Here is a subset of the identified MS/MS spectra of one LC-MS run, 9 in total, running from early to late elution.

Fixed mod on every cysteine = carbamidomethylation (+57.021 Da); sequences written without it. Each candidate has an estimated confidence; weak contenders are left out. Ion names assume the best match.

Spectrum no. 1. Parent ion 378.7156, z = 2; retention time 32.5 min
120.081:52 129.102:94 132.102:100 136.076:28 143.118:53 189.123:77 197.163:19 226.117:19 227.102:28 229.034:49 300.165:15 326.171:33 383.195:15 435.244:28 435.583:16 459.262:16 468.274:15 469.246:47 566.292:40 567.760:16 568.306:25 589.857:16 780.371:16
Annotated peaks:
- y1 +L, 132.102
- y2 +G, 189.123
- b4, 469.246
- b5 +V, 568.306
- b2-NH3, 226.117
- int PEV, 326.171
- int PEVG, 383.195
Proposed peptide: KNPEVGL [90%]
Calculated monoisotopic mass: 755.4178 Da; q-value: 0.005; Protein: Bifunctional glutamate/proline--tRNA ligase (EPRS1, P07814); Stretches of unproven order: K1-E4

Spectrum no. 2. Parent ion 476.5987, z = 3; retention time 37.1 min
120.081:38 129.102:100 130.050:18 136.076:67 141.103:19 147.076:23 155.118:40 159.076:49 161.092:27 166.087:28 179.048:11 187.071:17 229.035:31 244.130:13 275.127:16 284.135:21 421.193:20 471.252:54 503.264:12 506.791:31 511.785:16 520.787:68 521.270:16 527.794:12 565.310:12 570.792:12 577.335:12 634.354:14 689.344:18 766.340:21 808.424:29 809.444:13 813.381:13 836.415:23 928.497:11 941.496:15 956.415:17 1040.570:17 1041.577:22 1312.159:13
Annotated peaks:
- y2 +AA, 161.092
- y7, 689.344
- b9, 941.496
- b9++, 471.252
- b10 +V, 1040.570
- b10++, 520.787
- b11++ +I, 577.335
- b12++ +N, 634.354
- b8-NH3, 809.444
- b10-H2O++, 511.785
- b10 isotope, 1041.577
Proposed peptide: KGPLKNTSDVINAA [90%]
Calculated monoisotopic mass: 1426.7780 Da; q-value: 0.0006; Protein: Catenin alpha-2 (CTNNA2, P26232); Stretches of unproven order: K1-T7, S8-D9

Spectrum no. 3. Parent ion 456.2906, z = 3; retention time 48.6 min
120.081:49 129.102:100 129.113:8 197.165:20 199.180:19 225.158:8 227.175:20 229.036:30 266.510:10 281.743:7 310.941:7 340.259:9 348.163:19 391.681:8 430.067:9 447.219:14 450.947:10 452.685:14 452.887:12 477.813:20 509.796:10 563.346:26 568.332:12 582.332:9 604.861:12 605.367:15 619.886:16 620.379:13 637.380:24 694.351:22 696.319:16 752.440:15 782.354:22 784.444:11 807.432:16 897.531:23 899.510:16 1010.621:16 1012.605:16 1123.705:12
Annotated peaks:
- y7, 752.440
- y8 +F, 899.510
- y9 +L, 1012.605
- y10++ +I, 563.346
- y11++ +L, 619.886
- y6-H2O, 637.380
- b2-NH3, 225.158
- int LIL, 340.259
- imm. F, 120.081
- imm. R, 129.113
Proposed peptide: KLILFPRKPSAP [90%]
Calculated monoisotopic mass: 1365.8496 Da; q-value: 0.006; Protein: Large ribosomal subunit protein eL13 (RPL13, P26373); Stretches of unproven order: P6-P12

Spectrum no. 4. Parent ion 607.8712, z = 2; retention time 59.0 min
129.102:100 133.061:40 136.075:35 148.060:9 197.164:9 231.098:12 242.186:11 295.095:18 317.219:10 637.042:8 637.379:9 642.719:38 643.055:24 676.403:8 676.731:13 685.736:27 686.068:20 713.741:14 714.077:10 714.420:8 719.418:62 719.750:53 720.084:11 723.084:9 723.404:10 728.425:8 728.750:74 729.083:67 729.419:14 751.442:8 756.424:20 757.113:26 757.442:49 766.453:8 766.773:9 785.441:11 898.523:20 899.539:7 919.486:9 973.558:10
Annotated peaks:
- y3 +KGI, 317.219
- y9, 973.558
- b2 +KL, 242.186
- b7, 785.441
- b8 +L, 898.523
- a7, 757.442
Proposed peptide: KLLEATELKGI [90%]
Calculated monoisotopic mass: 1213.7282 Da; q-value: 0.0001; Protein: Spectrin alpha chain, non-erythrocytic 1 (SPTAN1, Q13813); Stretches of unproven order: K1-L2, L3-E7, K9-I11

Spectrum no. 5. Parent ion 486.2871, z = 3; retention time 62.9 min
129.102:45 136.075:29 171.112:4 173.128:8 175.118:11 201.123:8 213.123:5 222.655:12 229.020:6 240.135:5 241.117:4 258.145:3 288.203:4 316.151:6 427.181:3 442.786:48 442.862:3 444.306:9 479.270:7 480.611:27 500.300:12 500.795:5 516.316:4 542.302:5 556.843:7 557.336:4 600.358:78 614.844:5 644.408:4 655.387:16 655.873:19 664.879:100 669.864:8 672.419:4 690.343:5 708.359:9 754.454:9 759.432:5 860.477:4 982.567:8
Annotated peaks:
- y1 +R, 175.118
- y2 +I, 288.203
- y3 +R, 444.306
- y3++, 222.655
- y5 +LD, 672.419
- y7++ +LV, 442.786
- y8++ +D, 500.300
- y9++ +I, 556.843
- y10++ +S, 600.358
- y11++ +E, 664.879
- b2 +KE, 258.145
- y4-NH3, 542.302
- y5-NH3, 655.387
- y6-NH3, 754.454
- y8-NH3, 982.567
- y11-H2O++, 655.873
- b2-H2O, 240.135
- b2-NH3, 241.117
- parent-NH3+++, 480.611
- int SI-CO, 173.128
- int SI, 201.123
- int SID, 316.151
Proposed peptide: KESIDLVLDRIR [99%]
Calculated monoisotopic mass: 1455.8409 Da; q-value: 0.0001; Protein: Tubulin alpha-8 chain (TUBA8, Q9NY65); Stretches of unproven order: L6-V7, L8-D9
Likely interfering peptide: KTLTGKEIEIDIEPTDKVERI (5+), giving y4 516.316, y5 644.408, y6 759.432, y7 860.477

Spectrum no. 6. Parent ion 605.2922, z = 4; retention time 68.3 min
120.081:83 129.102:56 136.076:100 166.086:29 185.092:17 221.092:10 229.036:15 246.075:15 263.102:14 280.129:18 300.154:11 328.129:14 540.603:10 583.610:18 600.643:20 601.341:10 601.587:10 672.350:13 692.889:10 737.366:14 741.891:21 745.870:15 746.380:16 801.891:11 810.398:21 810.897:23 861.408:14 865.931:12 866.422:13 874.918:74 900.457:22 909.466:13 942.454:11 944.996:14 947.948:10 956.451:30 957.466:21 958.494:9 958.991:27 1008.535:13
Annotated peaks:
- y1 +F, 166.086
- y2 +N, 280.129
- b12++, 672.350
- b13++ +F, 745.870
- b14++ +E, 810.398
- b14+++, 540.603
- b15++ +E, 874.918
- b15+++, 583.610
- b16++ +Y, 956.451
- y2-NH3, 263.102
- b13-NH3++, 737.366
- b14-NH3++, 801.891
- b16-NH3++, 947.948
- imm. F, 120.081
- imm. Y, 136.076
- b14++ isotope, 810.897
Proposed peptide: KLGKADETKDEQFEEYVQNF [90%]
Calculated monoisotopic mass: 2417.1387 Da; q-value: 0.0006; Protein: Amphiphysin (AMPH, P49418); Stretches of unproven order: K1-Q12, V17-Q18

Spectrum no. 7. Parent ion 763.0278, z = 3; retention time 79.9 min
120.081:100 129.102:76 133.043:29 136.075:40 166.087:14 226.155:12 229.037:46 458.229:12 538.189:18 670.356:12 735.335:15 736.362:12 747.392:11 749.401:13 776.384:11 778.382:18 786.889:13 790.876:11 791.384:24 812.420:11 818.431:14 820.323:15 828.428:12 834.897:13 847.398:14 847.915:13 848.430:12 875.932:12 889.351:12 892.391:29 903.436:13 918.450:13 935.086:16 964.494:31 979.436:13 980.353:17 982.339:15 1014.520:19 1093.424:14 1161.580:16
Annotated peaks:
- y1 +F, 166.087
- y4 +PDC, 538.189
- y7 +PKE, 892.391
- y8 +S, 979.436
- b6, 670.356
- b10, 1014.520
- b11 +F, 1161.580
- b2-H2O++, 120.081
- imm. C(cam), 133.043
Proposed peptide: KQAVDQISSGFFSPKEPDCF [90%]
Calculated monoisotopic mass: 2286.0627 Da; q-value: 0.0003; Protein: Glycogen phosphorylase, brain form (PYGB, P11216); Stretches of unproven order: K1-Q6, I7-G10, P14-E16, P17-C19

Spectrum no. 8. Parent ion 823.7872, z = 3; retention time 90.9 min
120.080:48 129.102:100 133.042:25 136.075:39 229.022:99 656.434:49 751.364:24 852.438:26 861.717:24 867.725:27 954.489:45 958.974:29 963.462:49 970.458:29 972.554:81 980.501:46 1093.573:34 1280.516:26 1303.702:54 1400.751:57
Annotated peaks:
- y10, 1093.573
- y12 +PL, 1303.702
- y13 +P, 1400.751
- b6, 656.434
- b9 +VCG, 972.554
- y9-NH3, 963.462
- imm. C(cam), 133.042
Proposed peptide: KSTLILVCGPPPLIQTAAHPNLE [90%]
Calculated monoisotopic mass: 2468.3461 Da; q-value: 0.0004; Protein: NADH-cytochrome b5 reductase 2 (CYB5R2, Q6BCY4); Stretches of unproven order: K1-L6, V7-G9, P12-L13, I14-E23

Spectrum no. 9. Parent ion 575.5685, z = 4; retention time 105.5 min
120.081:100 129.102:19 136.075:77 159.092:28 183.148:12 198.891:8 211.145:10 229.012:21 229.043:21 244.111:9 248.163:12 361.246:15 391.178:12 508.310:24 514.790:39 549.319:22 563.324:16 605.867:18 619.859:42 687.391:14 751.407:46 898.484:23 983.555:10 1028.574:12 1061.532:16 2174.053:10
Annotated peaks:
- y2 +TK, 248.163
- y3 +L, 361.246
- y4 +F, 508.310
- y6 +GW, 751.407
- y7 +F, 898.484
- y8 +Y, 1061.532
- b9, 1028.574
- b9++, 514.790
- b10++ +P, 563.324
- b11++ +L, 619.859
- y1-H2O, 129.102
- int LP-CO, 183.148
- int LP, 211.145
- int FGW, 391.178
- imm. F, 120.081
- imm. Y, 136.075
- imm. W, 159.092
Proposed peptide: KPGLEKDFLPLYFGWFLTK [90%]
Calculated monoisotopic mass: 2298.2453 Da; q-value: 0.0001; Protein: 2',3'-cyclic-nucleotide 3'-phosphodiesterase (CNP, P09543); Stretches of unproven order: K1-L9, G14-W15, T18-K19

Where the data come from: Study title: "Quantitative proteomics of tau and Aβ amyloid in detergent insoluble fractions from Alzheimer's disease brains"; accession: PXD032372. The sample analysed here came from Homo sapiens. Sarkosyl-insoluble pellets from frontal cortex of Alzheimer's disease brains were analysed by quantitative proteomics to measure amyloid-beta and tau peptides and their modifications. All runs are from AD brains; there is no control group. Sample conditions: material: frontal cortex; clinical group: Alzheimer's disease. The protease here was Lys-N. Note that the data were acquired on Orbitrap Eclipse with HCD fragmentation.